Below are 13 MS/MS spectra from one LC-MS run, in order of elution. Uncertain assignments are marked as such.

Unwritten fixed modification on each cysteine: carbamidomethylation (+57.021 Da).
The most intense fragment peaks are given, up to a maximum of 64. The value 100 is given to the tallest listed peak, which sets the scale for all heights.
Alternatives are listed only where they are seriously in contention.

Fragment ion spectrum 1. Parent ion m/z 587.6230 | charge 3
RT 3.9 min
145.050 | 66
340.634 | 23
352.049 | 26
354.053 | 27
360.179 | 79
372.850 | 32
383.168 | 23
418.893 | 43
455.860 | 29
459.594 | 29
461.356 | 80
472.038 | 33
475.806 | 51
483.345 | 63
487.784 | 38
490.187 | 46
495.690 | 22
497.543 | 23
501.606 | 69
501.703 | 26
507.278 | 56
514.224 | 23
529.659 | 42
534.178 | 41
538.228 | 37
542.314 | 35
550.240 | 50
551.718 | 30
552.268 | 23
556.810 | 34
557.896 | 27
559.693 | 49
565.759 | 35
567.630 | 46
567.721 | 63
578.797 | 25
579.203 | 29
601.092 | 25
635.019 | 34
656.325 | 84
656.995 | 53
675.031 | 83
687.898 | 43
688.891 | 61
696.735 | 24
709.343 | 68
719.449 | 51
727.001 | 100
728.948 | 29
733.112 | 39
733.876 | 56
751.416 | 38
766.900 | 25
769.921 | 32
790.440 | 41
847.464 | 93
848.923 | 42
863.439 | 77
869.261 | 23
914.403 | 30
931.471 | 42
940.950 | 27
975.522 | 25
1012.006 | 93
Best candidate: ASSHSSQTQGGGSVTK(+114.04)K - 50%; or ASSHSSQTQGGGSVTKK(+114.04) - 40%
Marked peaks, taking the likeliest candidate:
145.050 | 66 [?]
340.634 | 23 [?]
352.049 | 26 [?]
354.053 | 27 [?]
360.179 | 79 [?]
372.850 | 32 [?]
383.168 | 23 [b4]
418.893 | 43 [?]
455.860 | 29 [?]
459.594 | 29 [?]
461.356 | 80 [?]
472.038 | 33 [?]
475.806 | 51 [?]
483.345 | 63 [?]
487.784 | 38 [?]
490.187 | 46 [?]
495.690 | 22 [?]
497.543 | 23 [?]
501.606 | 69 [?]
501.703 | 26 [?]
507.278 | 56 [?]
514.224 | 23 [?]
529.659 | 42 [?]
534.178 | 41 [?]
538.228 | 37 [?]
542.314 | 35 [?]
550.240 | 50 [?]
551.718 | 30 [?]
552.268 | 23 [?]
556.810 | 34 [?]
557.896 | 27 [?]
559.693 | 49 [?]
565.759 | 35 [?]
567.630 | 46 [?]
567.721 | 63 [?]
578.797 | 25 [?]
579.203 | 29 [?]
601.092 | 25 [?]
635.019 | 34 [?]
656.325 | 84 [?]
656.995 | 53 [?]
675.031 | 83 [?]
687.898 | 43 [?]
688.891 | 61 [?]
696.735 | 24 [?]
709.343 | 68 [?]
719.449 | 51 [?]
727.001 | 100 [?]
728.948 | 29 [?]
733.112 | 39 [?]
733.876 | 56 [?]
751.416 | 38 [?]
766.900 | 25 [?]
769.921 | 32 [?]
790.440 | 41 [y7]
847.464 | 93 [y8]
848.923 | 42 [?]
863.439 | 77 [?]
869.261 | 23 [?]
914.403 | 30 [b9]
931.471 | 42 [?]
940.950 | 27 [?]
975.522 | 25 [y9]
1012.006 | 93 [?]

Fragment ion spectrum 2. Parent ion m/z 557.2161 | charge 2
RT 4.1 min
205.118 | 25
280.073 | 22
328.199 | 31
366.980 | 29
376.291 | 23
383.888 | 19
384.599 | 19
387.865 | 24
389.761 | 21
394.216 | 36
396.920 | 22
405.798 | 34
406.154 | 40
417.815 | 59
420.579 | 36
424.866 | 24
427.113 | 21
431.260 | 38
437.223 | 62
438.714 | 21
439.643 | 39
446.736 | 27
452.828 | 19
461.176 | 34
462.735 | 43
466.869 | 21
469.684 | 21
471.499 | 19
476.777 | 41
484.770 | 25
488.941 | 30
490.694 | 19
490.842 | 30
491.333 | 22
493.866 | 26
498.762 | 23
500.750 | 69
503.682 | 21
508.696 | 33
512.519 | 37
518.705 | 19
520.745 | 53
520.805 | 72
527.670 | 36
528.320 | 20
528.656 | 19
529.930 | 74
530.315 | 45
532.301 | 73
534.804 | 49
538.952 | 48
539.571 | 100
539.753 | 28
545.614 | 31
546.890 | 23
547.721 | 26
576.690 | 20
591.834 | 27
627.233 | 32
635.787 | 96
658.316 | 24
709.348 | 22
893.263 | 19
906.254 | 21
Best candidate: unidentified

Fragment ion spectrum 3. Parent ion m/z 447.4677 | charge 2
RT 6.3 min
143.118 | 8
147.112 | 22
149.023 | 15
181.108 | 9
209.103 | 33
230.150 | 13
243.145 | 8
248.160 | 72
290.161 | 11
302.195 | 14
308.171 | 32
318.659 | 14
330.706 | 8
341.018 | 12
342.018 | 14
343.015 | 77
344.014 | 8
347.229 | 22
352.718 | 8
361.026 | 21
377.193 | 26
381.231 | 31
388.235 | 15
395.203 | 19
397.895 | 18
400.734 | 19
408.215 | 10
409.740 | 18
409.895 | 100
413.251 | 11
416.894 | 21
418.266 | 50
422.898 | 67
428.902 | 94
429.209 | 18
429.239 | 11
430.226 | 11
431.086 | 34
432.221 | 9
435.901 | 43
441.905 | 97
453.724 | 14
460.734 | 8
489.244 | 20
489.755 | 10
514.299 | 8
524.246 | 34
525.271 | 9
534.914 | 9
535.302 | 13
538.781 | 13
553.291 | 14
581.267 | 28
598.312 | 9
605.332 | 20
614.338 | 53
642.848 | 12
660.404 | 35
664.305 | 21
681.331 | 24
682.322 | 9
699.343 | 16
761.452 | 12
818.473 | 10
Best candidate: unknown

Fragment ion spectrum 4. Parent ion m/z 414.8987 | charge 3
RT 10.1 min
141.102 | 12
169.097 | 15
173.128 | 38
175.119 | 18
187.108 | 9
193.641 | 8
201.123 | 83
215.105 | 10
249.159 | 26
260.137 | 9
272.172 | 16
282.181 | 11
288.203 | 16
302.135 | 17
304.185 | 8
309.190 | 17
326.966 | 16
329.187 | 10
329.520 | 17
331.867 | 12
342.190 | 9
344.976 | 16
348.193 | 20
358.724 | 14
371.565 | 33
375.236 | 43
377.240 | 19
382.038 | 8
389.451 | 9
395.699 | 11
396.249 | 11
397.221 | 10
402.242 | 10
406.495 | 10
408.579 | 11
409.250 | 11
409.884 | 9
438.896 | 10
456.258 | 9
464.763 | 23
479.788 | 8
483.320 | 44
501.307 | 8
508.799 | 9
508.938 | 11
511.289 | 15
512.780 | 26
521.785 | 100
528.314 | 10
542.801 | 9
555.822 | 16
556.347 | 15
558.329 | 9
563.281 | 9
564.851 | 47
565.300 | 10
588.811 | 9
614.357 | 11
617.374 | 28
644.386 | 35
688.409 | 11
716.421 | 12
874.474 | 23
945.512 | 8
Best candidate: LSPATENK(+114.04)LR - 99%
Calculated mass: 1241.6728 Da; Matched intensity: 34%
Marked peaks:
141.102 | 12 [?]
169.097 | 15 [?]
173.128 | 38 [a2]
175.119 | 18 [y1]
187.108 | 9 [?]
193.641 | 8 [?]
201.123 | 83 [b2]
215.105 | 10 [?]
249.159 | 26 [?]
260.137 | 9 [?]
272.172 | 16 [?]
282.181 | 11 [?]
288.203 | 16 [y2]
302.135 | 17 [int. ATE]
304.185 | 8 [?]
309.190 | 17 [?]
326.966 | 16 [?]
329.187 | 10 [?]
329.520 | 17 [?]
331.867 | 12 [?]
342.190 | 9 [?]
344.976 | 16 [?]
348.193 | 20 [y8^3]
358.724 | 14 [?]
371.565 | 33 [?]
375.236 | 43 [?]
377.240 | 19 [?]
382.038 | 8 [?]
389.451 | 9 [?]
395.699 | 11 [?]
396.249 | 11 [?]
397.221 | 10 [?]
402.242 | 10 [?]
406.495 | 10 [?]
408.579 | 11 [?]
409.250 | 11 [?]
409.884 | 9 [?]
438.896 | 10 [?]
456.258 | 9 [?]
464.763 | 23 [?]
479.788 | 8 [?]
483.320 | 44 [?]
501.307 | 8 [?]
508.799 | 9 [?]
508.938 | 11 [?]
511.289 | 15 [?]
512.780 | 26 [y8-H2O^2]
521.785 | 100 [y8^2]
528.314 | 10 [?]
542.801 | 9 [?]
555.822 | 16 [?]
556.347 | 15 [?]
558.329 | 9 [?]
563.281 | 9 [?]
564.851 | 47 [?]
565.300 | 10 [y9^2]
588.811 | 9 [?]
614.357 | 11 [?]
617.374 | 28 [?]
644.386 | 35 [y4]
688.409 | 11 [?]
716.421 | 12 [?]
874.474 | 23 [y6]
945.512 | 8 [y7]

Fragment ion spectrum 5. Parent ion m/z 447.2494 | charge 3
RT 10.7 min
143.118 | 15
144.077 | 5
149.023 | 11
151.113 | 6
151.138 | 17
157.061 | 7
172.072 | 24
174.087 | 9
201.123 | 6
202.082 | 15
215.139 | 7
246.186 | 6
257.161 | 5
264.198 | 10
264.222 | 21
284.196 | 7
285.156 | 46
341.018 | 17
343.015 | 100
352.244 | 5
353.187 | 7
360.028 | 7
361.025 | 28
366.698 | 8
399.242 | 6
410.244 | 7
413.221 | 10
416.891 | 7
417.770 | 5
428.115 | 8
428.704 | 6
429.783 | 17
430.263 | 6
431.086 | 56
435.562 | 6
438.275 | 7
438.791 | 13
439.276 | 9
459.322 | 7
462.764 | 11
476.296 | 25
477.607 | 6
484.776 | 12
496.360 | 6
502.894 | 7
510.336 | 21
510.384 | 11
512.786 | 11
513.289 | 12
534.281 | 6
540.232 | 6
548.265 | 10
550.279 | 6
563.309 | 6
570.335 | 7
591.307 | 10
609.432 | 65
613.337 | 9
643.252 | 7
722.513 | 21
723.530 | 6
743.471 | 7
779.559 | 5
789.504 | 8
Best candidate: none found

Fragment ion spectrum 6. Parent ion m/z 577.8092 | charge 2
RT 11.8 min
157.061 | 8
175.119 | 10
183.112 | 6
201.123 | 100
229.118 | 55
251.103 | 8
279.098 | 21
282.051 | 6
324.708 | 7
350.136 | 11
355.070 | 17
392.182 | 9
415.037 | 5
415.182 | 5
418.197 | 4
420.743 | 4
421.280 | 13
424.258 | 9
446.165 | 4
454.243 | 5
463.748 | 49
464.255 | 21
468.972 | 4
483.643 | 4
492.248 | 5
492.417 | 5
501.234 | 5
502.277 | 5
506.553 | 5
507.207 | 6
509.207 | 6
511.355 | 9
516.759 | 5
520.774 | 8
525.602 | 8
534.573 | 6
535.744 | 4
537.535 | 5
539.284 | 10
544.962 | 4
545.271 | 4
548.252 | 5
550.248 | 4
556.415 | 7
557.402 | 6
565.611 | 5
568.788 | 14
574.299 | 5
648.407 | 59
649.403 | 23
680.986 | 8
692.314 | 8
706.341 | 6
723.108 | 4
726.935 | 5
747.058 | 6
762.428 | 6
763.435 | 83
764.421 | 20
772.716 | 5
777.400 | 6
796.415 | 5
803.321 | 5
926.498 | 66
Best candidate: no peptide assigned

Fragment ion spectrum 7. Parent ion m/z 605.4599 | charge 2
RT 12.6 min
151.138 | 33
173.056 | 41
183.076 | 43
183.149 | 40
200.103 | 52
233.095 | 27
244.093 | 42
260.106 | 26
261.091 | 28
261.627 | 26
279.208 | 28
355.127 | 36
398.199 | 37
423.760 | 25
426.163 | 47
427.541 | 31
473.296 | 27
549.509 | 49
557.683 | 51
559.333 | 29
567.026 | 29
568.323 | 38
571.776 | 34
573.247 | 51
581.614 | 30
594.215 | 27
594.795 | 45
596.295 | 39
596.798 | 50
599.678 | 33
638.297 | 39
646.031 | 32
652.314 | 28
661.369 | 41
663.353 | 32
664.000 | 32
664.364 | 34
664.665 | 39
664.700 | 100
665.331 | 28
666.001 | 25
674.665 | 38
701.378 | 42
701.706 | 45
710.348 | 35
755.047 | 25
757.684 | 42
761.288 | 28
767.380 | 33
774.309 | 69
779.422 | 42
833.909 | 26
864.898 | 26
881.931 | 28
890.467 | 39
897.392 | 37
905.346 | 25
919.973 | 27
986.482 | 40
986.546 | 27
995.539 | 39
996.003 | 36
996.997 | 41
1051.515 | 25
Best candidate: unidentified

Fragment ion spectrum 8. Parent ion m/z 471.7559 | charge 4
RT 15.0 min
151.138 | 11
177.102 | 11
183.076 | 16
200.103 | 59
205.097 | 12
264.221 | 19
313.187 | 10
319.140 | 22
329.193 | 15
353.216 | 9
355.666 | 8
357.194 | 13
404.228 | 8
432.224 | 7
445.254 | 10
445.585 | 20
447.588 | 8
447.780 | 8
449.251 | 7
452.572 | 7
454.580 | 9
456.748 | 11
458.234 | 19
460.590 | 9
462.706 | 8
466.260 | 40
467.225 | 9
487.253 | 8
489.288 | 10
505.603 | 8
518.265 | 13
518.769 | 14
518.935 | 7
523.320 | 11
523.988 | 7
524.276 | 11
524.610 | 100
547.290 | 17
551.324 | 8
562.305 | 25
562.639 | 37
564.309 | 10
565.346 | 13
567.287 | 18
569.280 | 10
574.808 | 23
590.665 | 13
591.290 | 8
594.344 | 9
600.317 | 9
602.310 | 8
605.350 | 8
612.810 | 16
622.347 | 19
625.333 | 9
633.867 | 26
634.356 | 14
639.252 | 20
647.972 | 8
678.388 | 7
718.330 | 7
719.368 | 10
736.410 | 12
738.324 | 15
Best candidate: none found

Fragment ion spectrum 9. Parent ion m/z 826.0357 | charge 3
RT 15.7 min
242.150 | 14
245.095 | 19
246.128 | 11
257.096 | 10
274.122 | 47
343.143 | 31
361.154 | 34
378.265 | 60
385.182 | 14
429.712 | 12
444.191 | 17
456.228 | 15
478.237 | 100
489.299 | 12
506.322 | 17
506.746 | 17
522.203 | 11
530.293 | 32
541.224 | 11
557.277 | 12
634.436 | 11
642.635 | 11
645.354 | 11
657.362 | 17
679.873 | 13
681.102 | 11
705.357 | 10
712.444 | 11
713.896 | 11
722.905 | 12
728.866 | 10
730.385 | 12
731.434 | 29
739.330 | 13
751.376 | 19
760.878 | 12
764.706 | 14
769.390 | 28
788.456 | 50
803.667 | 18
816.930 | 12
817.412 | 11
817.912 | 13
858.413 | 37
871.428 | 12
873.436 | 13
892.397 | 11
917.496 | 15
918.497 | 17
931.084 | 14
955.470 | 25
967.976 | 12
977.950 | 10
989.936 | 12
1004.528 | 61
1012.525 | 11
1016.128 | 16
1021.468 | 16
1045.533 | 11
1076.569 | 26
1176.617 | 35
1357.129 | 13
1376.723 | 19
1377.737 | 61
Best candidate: (+42.01)-AMNYNAK(+114.04)DEVDGGPPCAPGGTAK - 90%
Calculated mass: 2475.0795 Da; Matched intensity: 20%
Marked peaks:
242.150 | 14 [?]
245.095 | 19 [b2]
246.128 | 11 [?]
257.096 | 10 [?]
274.122 | 47 [?]
343.143 | 31 [?]
361.154 | 34 [?]
378.265 | 60 [?]
385.182 | 14 [?]
429.712 | 12 [y9^2]
444.191 | 17 [?]
456.228 | 15 [?]
478.237 | 100 [y10^2]
489.299 | 12 [?]
506.322 | 17 [?]
506.746 | 17 [y11^2]
522.203 | 11 [b4]
530.293 | 32 [y6]
541.224 | 11 [?]
557.277 | 12 [?]
634.436 | 11 [?]
642.635 | 11 [?]
645.354 | 11 [?]
657.362 | 17 [?]
679.873 | 13 [?]
681.102 | 11 [?]
705.357 | 10 [?]
712.444 | 11 [?]
713.896 | 11 [?]
722.905 | 12 [?]
728.866 | 10 [?]
730.385 | 12 [?]
731.434 | 29 [?]
739.330 | 13 [?]
751.376 | 19 [?]
760.878 | 12 [?]
764.706 | 14 [?]
769.390 | 28 [?]
788.456 | 50 [?]
803.667 | 18 [?]
816.930 | 12 [?]
817.412 | 11 [?]
817.912 | 13 [?]
858.413 | 37 [y9]
871.428 | 12 [?]
873.436 | 13 [?]
892.397 | 11 [?]
917.496 | 15 [?]
918.497 | 17 [?]
931.084 | 14 [?]
955.470 | 25 [y10]
967.976 | 12 [?]
977.950 | 10 [y19^2]
989.936 | 12 [?]
1004.528 | 61 [?]
1012.525 | 11 [?]
1016.128 | 16 [?]
1021.468 | 16 [?]
1045.533 | 11 [?]
1076.569 | 26 [?]
1176.617 | 35 [?]
1357.129 | 13 [?]
1376.723 | 19 [?]
1377.737 | 61 [?]

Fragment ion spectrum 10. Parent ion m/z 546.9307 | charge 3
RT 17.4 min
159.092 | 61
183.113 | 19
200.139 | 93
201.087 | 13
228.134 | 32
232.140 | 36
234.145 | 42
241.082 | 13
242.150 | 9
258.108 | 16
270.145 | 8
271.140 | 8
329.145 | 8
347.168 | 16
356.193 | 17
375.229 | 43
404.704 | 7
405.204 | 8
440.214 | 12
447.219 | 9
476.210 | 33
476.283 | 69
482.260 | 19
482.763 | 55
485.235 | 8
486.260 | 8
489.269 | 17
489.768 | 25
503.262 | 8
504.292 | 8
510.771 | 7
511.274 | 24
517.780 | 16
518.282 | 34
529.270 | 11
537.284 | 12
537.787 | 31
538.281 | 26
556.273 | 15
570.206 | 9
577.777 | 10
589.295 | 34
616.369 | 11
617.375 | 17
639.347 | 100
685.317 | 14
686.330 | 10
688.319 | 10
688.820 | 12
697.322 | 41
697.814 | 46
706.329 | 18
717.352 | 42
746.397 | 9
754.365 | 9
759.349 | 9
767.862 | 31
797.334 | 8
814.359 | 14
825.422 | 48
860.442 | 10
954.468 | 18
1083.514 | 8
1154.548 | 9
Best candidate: NLQEAEEWYK(+114.04)SK - 99%
Calculated mass: 1637.7685 Da; Matched intensity: 51%
Marked peaks:
159.092 | 61 [imm(W)]
183.113 | 19 [?]
200.139 | 93 [a2]
201.087 | 13 [int. EA]
228.134 | 32 [b2]
232.140 | 36 [?]
234.145 | 42 [y2]
241.082 | 13 [?]
242.150 | 9 [int. LQ]
258.108 | 16 [int. QE]
270.145 | 8 [?]
271.140 | 8 [?]
329.145 | 8 [int. QEA]
347.168 | 16 [?]
356.193 | 17 [b3]
375.229 | 43 [?]
404.704 | 7 [y5-NH3^2]
405.204 | 8 [?]
440.214 | 12 [?]
447.219 | 9 [?]
476.210 | 33 [?]
476.283 | 69 [y3]
482.260 | 19 [?]
482.763 | 55 [?]
485.235 | 8 [b4]
486.260 | 8 [?]
489.269 | 17 [?]
489.768 | 25 [?]
503.262 | 8 [?]
504.292 | 8 [?]
510.771 | 7 [?]
511.274 | 24 [?]
517.780 | 16 [?]
518.282 | 34 [?]
529.270 | 11 [?]
537.284 | 12 [?]
537.787 | 31 [?]
538.281 | 26 [?]
556.273 | 15 [b5]
570.206 | 9 [?]
577.777 | 10 [y8^2]
589.295 | 34 [?]
616.369 | 11 [?]
617.375 | 17 [?]
639.347 | 100 [y4]
685.317 | 14 [b6]
686.330 | 10 [?]
688.319 | 10 [?]
688.820 | 12 [?]
697.322 | 41 [y10-H2O^2]
697.814 | 46 [y10-NH3^2]
706.329 | 18 [y10^2]
717.352 | 42 [?]
746.397 | 9 [?]
754.365 | 9 [y11-NH3^2]
759.349 | 9 [?]
767.862 | 31 [?]
797.334 | 8 [b7-NH3]
814.359 | 14 [b7]
825.422 | 48 [y5]
860.442 | 10 [?]
954.468 | 18 [y6]
1083.514 | 8 [y7]
1154.548 | 9 [y8]

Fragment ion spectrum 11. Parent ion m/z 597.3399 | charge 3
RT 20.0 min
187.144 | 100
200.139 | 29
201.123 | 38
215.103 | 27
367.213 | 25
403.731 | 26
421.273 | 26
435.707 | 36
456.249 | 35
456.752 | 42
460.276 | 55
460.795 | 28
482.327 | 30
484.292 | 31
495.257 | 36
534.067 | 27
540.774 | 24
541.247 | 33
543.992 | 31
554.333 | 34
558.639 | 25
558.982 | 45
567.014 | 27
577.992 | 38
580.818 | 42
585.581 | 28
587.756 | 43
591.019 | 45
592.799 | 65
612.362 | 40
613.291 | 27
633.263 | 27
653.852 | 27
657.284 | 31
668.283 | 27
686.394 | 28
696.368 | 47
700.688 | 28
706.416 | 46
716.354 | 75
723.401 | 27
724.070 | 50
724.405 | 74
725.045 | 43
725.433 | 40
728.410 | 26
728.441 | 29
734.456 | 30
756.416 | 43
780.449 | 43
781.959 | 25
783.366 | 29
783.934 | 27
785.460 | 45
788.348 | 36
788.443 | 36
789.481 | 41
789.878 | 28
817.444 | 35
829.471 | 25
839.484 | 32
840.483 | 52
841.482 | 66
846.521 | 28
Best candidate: no confident match

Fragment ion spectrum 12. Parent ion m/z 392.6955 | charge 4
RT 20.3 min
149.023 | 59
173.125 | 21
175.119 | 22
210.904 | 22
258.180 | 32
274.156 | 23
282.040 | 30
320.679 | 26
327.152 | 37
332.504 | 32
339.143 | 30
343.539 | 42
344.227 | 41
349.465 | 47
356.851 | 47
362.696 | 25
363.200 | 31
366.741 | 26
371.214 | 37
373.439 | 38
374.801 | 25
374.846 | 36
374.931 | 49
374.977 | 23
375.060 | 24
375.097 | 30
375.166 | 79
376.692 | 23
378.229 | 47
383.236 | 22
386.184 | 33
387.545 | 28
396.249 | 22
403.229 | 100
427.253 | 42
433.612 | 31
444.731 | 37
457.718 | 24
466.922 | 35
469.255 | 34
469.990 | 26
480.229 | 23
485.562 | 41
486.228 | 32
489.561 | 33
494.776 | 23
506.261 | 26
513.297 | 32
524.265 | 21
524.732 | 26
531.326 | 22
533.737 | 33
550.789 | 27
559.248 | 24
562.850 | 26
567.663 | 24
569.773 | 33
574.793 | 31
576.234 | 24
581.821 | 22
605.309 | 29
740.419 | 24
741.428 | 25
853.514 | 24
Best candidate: ICFHHHFSVVER - 90%
Calculated mass: 1566.7514 Da; Matched intensity: 13%
Marked peaks:
149.023 | 59 [?]
173.125 | 21 [?]
175.119 | 22 [y1]
210.904 | 22 [?]
258.180 | 32 [?]
274.156 | 23 [?]
282.040 | 30 [?]
320.679 | 26 [?]
327.152 | 37 [b7^3]
332.504 | 32 [?]
339.143 | 30 [?]
343.539 | 42 [?]
344.227 | 41 [?]
349.465 | 47 [?]
356.851 | 47 [?]
362.696 | 25 [?]
363.200 | 31 [?]
366.741 | 26 [?]
371.214 | 37 [?]
373.439 | 38 [?]
374.801 | 25 [?]
374.846 | 36 [?]
374.931 | 49 [?]
374.977 | 23 [?]
375.060 | 24 [?]
375.097 | 30 [?]
375.166 | 79 [?]
376.692 | 23 [?]
378.229 | 47 [?]
383.236 | 22 [?]
386.184 | 33 [?]
387.545 | 28 [?]
396.249 | 22 [?]
403.229 | 100 [y3]
427.253 | 42 [?]
433.612 | 31 [?]
444.731 | 37 [?]
457.718 | 24 [?]
466.922 | 35 [?]
469.255 | 34 [?]
469.990 | 26 [?]
480.229 | 23 [?]
485.562 | 41 [y11^3]
486.228 | 32 [?]
489.561 | 33 [?]
494.776 | 23 [?]
506.261 | 26 [?]
513.297 | 32 [?]
524.265 | 21 [?]
524.732 | 26 [b8-H2O^2]
531.326 | 22 [?]
533.737 | 33 [b8^2]
550.789 | 27 [?]
559.248 | 24 [?]
562.850 | 26 [?]
567.663 | 24 [?]
569.773 | 33 [?]
574.793 | 31 [?]
576.234 | 24 [?]
581.821 | 22 [?]
605.309 | 29 [?]
740.419 | 24 [?]
741.428 | 25 [?]
853.514 | 24 [?]

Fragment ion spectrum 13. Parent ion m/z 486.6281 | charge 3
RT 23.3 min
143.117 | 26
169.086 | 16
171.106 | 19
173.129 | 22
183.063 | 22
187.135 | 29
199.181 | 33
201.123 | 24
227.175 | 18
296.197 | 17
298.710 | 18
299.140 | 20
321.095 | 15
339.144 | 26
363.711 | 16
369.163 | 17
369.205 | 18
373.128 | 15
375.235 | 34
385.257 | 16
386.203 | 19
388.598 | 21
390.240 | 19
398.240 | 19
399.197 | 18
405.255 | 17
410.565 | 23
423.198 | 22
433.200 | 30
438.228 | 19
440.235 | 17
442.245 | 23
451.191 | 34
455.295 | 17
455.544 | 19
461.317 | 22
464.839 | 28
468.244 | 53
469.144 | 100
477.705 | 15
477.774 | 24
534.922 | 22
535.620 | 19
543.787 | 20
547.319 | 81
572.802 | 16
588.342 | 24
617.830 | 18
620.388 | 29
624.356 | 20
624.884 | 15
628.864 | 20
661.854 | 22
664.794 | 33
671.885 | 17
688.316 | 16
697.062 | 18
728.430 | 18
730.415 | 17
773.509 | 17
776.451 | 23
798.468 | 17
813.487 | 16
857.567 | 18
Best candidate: LIGQIVSSITASLR - 35%
Marked peaks:
143.117 | 26 [?]
169.086 | 16 [?]
171.106 | 19 [?]
173.129 | 22 [?]
183.063 | 22 [?]
187.135 | 29 [?]
199.181 | 33 [a2]
201.123 | 24 [?]
227.175 | 18 [b2]
296.197 | 17 [?]
298.710 | 18 [?]
299.140 | 20 [?]
321.095 | 15 [?]
339.144 | 26 [?]
363.711 | 16 [?]
369.163 | 17 [?]
369.205 | 18 [?]
373.128 | 15 [?]
375.235 | 34 [y3]
385.257 | 16 [?]
386.203 | 19 [?]
388.598 | 21 [?]
390.240 | 19 [?]
398.240 | 19 [?]
399.197 | 18 [?]
405.255 | 17 [?]
410.565 | 23 [?]
423.198 | 22 [?]
433.200 | 30 [?]
438.228 | 19 [?]
440.235 | 17 [?]
442.245 | 23 [?]
451.191 | 34 [?]
455.295 | 17 [?]
455.544 | 19 [?]
461.317 | 22 [?]
464.839 | 28 [?]
468.244 | 53 [?]
469.144 | 100 [?]
477.705 | 15 [?]
477.774 | 24 [?]
534.922 | 22 [?]
535.620 | 19 [?]
543.787 | 20 [?]
547.319 | 81 [y5]
572.802 | 16 [?]
588.342 | 24 [?]
617.830 | 18 [?]
620.388 | 29 [?]
624.356 | 20 [?]
624.884 | 15 [?]
628.864 | 20 [?]
661.854 | 22 [?]
664.794 | 33 [?]
671.885 | 17 [?]
688.316 | 16 [?]
697.062 | 18 [?]
728.430 | 18 [?]
730.415 | 17 [y7-NH3]
773.509 | 17 [?]
776.451 | 23 [?]
798.468 | 17 [b8]
813.487 | 16 [?]
857.567 | 18 [?]

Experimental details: This sample is of Homo sapiens origin. Recorded for this sample: treatment: vehicle (DMSO). Digestion enzyme: trypsin. The peptide ions were fragmented by HCD; the mass spectrometer was Orbitrap Fusion Lumos.